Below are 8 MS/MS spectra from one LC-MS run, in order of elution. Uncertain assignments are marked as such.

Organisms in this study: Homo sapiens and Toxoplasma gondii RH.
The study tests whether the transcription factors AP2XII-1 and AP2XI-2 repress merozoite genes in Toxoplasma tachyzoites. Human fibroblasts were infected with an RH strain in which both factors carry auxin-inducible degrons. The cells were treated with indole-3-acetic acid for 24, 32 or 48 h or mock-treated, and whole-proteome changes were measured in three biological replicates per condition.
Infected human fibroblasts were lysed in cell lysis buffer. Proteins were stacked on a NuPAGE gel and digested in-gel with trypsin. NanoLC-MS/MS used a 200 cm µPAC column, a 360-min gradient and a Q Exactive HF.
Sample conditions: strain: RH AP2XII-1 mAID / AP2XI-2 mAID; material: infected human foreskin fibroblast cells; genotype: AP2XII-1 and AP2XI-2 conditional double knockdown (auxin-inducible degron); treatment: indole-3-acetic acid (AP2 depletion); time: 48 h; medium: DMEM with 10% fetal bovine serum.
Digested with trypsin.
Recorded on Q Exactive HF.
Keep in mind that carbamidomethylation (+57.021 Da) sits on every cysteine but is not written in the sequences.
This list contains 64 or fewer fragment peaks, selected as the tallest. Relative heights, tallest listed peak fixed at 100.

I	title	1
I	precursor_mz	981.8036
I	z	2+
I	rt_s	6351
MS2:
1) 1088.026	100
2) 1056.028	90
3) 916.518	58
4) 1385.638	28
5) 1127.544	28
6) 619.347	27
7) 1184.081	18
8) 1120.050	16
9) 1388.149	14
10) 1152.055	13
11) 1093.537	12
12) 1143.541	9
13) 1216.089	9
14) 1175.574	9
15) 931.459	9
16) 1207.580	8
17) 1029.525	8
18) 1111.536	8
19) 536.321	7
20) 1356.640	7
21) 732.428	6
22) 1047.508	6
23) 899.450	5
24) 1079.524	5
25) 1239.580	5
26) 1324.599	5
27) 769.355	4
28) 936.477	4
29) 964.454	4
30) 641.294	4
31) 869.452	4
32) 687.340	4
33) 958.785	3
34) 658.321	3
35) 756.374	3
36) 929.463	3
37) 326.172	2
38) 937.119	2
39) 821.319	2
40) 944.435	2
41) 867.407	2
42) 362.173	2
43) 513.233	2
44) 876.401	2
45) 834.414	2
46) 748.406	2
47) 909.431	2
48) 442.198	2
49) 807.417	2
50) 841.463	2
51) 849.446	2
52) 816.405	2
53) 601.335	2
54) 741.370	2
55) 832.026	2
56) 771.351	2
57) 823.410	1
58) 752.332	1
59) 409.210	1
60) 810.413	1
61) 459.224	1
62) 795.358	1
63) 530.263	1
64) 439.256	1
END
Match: unassigned

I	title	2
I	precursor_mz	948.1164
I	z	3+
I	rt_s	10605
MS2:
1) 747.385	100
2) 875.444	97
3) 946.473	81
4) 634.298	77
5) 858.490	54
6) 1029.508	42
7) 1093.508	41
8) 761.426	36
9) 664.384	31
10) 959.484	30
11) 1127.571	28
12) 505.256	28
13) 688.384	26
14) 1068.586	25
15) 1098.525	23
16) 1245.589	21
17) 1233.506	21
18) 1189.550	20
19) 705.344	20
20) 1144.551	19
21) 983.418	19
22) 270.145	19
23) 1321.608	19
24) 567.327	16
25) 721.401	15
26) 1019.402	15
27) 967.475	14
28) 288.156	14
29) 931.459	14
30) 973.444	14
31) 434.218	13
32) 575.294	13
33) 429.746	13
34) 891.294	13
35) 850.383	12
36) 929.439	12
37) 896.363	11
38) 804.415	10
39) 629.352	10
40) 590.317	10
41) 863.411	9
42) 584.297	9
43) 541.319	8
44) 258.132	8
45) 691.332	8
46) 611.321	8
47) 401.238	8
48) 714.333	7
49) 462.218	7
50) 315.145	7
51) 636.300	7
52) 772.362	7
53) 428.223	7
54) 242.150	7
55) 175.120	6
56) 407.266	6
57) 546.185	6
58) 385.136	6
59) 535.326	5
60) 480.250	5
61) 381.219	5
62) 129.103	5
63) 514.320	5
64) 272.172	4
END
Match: unknown

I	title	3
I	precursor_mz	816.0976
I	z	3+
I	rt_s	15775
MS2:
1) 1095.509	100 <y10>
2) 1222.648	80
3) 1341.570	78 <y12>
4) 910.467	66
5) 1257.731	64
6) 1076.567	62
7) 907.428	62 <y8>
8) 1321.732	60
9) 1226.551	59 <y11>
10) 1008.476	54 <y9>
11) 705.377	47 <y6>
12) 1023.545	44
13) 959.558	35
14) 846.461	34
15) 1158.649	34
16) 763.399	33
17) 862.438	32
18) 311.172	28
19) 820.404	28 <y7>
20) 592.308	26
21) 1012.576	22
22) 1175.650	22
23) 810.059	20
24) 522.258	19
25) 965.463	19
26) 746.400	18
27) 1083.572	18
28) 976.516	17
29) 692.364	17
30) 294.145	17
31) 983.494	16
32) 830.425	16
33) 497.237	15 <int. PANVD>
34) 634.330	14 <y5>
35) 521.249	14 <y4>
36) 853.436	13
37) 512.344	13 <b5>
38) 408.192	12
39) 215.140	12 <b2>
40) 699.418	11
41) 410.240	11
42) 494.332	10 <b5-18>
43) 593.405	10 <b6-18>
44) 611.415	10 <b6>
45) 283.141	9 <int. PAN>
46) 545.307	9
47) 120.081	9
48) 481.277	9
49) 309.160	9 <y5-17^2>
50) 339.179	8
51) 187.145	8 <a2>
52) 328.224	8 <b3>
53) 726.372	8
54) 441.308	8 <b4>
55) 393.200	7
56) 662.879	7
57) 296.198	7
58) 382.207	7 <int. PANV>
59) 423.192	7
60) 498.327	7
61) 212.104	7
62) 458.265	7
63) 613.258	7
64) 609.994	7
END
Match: TIILAVIPANVDMSTSDALQMSR
P(correct): 99%
Share of listed intensity explained: 37%; Backbone bonds with an ion: 14 of 22; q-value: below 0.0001; Source protein: Dynamin-like protein, putative (BN1205_058930, B9Q341); Order not fixed by the main ion series: T1-I2, I7-V11, Q20-R23
Probably co-isolated: NPVVAQLFAGIVM[Oxidation]EK [z=2] - 212.104 -> b2; 311.172 -> b3; 410.240 -> b4; 423.192 -> y3; 481.277 -> b5; 522.258 -> y4; 692.364 -> y6; 763.399 -> y7; 910.467 -> y8; 1222.648 -> y11

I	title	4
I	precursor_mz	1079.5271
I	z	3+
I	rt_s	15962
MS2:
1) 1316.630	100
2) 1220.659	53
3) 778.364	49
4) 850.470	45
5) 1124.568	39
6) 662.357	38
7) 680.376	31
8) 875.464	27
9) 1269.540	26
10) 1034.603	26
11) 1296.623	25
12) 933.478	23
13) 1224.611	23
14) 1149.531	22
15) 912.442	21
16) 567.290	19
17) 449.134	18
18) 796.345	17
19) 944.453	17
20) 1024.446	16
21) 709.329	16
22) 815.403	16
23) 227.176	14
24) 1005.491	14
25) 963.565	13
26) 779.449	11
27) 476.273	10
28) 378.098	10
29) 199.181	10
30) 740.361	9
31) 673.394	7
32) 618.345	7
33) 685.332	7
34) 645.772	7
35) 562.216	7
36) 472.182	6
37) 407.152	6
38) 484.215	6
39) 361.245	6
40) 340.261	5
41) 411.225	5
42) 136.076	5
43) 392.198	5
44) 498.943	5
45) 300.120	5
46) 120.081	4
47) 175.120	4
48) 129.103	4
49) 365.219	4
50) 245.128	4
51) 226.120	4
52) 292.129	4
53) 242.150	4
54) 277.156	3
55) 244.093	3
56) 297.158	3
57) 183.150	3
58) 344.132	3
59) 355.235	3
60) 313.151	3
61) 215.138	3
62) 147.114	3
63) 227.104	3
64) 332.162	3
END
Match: no peptide assigned

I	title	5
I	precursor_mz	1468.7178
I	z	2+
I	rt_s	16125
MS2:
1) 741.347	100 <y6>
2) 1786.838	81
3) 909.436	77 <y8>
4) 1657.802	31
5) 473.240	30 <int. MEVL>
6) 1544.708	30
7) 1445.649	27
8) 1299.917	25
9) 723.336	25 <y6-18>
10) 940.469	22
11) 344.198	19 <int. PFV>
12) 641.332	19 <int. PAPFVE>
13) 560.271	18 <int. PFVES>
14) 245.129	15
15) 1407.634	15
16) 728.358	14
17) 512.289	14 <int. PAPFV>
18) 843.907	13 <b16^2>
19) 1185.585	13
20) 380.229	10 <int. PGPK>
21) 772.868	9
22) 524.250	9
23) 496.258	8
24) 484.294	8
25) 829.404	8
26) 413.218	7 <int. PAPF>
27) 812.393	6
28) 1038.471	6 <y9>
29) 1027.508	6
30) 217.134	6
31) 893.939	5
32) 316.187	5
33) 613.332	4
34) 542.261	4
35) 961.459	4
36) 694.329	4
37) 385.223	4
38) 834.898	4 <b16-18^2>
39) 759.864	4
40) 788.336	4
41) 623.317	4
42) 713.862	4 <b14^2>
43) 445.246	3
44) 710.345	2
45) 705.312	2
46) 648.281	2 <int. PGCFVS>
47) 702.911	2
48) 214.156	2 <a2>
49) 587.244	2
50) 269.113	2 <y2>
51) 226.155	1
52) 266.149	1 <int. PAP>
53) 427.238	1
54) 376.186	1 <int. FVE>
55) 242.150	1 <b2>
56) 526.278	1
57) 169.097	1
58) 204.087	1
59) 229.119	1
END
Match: QIPGPKPGCFVSGTMEVLEPAPFVESY
P(correct): 90%
Share of listed intensity explained: 48%; Backbone bonds with an ion: 7 of 26; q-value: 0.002; Source protein: Ribosomal protein L21, putative (BN1205_006195, A0A125YMU1); Order not fixed by the main ion series: Q1-I2, P3-T14, M15-E16, V17-L18, P20-A21, P22-E25, S26-Y27

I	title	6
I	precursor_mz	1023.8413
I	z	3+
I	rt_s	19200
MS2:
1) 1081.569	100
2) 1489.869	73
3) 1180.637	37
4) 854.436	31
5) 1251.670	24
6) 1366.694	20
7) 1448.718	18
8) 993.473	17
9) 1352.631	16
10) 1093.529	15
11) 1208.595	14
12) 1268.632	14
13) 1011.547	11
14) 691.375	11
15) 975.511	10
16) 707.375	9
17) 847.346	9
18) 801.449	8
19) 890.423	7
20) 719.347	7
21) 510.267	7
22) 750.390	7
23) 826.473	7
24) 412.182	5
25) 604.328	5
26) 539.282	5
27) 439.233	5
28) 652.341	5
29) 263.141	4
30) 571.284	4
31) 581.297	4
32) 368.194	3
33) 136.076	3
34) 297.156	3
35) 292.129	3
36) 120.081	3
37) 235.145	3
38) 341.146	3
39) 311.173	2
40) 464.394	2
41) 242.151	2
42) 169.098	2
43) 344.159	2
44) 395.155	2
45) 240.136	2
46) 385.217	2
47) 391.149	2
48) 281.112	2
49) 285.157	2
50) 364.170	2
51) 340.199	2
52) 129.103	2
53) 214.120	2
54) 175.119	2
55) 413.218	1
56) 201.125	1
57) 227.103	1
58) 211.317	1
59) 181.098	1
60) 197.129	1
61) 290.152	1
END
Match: no peptide assigned

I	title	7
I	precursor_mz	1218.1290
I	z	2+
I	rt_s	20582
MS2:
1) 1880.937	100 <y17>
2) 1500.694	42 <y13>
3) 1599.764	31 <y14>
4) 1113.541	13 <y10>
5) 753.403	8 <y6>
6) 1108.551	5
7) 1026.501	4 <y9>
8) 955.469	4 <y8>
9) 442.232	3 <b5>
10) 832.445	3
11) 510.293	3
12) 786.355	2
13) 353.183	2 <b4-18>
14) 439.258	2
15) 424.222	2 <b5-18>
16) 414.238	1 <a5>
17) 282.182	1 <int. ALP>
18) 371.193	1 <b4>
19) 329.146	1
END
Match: EALGALPAIVNCLSASDFGQFVR
P(correct): 90%
Share of listed intensity explained: 93%; Backbone bonds with an ion: 9 of 22; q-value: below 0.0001; Source protein: HEAT repeat-containing protein (BN1205_106360, B6KR25); Order not fixed by the main ion series: E1-G4, P7-I9, N11-L13, S16-D17, F18-R23

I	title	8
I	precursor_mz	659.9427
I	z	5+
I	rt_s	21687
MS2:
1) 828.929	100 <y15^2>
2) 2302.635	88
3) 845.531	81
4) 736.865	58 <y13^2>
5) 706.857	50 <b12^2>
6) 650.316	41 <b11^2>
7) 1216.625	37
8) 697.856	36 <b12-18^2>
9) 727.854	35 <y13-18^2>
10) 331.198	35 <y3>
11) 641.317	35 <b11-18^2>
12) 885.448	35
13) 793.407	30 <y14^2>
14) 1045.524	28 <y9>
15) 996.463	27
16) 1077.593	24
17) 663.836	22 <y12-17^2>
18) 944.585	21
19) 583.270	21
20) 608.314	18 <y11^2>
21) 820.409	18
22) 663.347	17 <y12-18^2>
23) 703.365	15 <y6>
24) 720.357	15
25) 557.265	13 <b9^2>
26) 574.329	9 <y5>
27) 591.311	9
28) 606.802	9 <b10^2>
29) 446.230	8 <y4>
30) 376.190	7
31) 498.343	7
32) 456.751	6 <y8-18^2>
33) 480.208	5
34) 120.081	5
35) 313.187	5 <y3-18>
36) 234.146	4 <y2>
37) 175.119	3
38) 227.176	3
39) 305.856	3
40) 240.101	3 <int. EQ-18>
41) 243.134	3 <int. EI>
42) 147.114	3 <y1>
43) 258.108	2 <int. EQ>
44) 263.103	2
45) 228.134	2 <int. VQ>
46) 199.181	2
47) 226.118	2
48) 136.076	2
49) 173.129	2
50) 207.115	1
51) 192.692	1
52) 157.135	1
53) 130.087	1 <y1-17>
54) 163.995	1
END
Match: M[Oxidation]LTHKEDEIVSLVQALEQGLDQVEKDPSK
P(correct): 99%
Share of listed intensity explained: 58%; Backbone bonds with an ion: 15 of 28; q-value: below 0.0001; Source protein: Putative eIF4-gamma/eIF5/eIF2b-epsilon carboxy-terminal domain protein (BN1205_100380, B9PJ24); Order not fixed by the main ion series: M1-I9, V13-Q14, E17-Q18, G19-L20, D21-V23